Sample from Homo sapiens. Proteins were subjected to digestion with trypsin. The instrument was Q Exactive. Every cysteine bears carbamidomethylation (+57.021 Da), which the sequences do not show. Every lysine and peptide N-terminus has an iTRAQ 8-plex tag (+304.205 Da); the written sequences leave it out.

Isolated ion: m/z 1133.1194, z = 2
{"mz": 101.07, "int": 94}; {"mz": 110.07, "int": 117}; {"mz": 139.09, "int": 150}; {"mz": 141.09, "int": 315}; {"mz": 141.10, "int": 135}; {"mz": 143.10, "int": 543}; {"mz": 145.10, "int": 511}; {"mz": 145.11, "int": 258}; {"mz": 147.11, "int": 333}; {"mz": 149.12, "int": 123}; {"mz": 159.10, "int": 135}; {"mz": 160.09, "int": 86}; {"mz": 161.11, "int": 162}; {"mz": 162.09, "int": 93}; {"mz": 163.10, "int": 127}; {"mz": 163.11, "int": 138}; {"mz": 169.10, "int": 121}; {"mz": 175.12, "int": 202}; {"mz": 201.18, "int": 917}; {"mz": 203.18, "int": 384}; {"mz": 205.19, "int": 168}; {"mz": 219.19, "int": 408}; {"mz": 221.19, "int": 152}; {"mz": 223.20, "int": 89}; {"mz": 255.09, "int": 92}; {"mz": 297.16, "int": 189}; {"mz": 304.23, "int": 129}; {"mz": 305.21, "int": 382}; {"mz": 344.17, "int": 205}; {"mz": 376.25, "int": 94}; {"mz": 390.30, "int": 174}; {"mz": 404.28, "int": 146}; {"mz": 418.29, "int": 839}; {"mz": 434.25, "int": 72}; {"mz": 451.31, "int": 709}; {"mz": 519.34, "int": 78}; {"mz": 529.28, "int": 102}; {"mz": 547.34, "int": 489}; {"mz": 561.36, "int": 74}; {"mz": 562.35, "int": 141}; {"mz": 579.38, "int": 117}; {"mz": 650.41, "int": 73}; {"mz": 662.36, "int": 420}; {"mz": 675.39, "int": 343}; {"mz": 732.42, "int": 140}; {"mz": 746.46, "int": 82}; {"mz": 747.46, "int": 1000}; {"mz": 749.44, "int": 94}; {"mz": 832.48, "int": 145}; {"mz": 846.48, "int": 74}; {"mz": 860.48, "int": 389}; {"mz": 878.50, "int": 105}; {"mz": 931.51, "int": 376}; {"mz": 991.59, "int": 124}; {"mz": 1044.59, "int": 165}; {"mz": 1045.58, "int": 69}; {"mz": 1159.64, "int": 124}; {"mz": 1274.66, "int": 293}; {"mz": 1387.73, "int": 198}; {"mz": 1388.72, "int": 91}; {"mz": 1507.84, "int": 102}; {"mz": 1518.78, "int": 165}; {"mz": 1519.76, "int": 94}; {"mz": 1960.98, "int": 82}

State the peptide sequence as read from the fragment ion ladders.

The precursor at m/z 1133.1194, charge 2+, has a neutral mass of 2264.224 Da.

We read the y series from the C-terminus, starting from water plus a proton (19.018):
y1 451.31: +432.29 = K(+304.21)
y2 579.38: +128.07 = Q
y3 650.41: +71.03 = A
y4 747.46: +97.05 = P
y5 878.50: +131.04 = M
y6 991.59: +113.09 = L/I
Spacing between the final y ion and MH+: 1273.64 = a gap (residues unknown)

b series, N-terminal end first, starting from the mass of a proton (1.007):
b1 418.29: +417.28 = L/I with the terminal +304.21
b2 547.34: +129.05 = E
b3 675.39: +128.05 = Q
b4 732.42: +57.03 = G
b5 860.48: +128.06 = Q
b6 931.51: +71.03 = A
b7 1044.59: +113.08 = L/I
b9 1274.66: +230.07 = tentatively D + D
b10 1387.73: +113.07 = L/I
b11 1518.78: +131.05 = M

These steps get as far as LEQGQAL[gap 230.07]LMPAQK, leaving the gaps open. Read L as L or I.

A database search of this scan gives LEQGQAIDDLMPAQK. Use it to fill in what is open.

DD accounts for the 230.07 gap (calc. 230.054).
The whole peptide comes to 2264.230 Da, against 2264.224 measured.

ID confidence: 99%
Explained peaks:
y4 747.46
b1 418.29
y1 451.31
b2 547.34
b5 860.48
whole tag 305.21
b6 931.51
b3 675.39
b9 1274.66
b10 1387.73
internal PAQ 297.16
a1 390.30
b7 1044.59
b11 1518.78
a5 832.48
y2-NH3 562.35
b4 732.42
internal PA-CO 141.10
y6 991.59
internal PA 169.10
y2 579.38
y5 878.50
imm(Q) 101.07
y10-NH3 1388.72
a2 519.34
y2-H2O 561.36
y3 650.41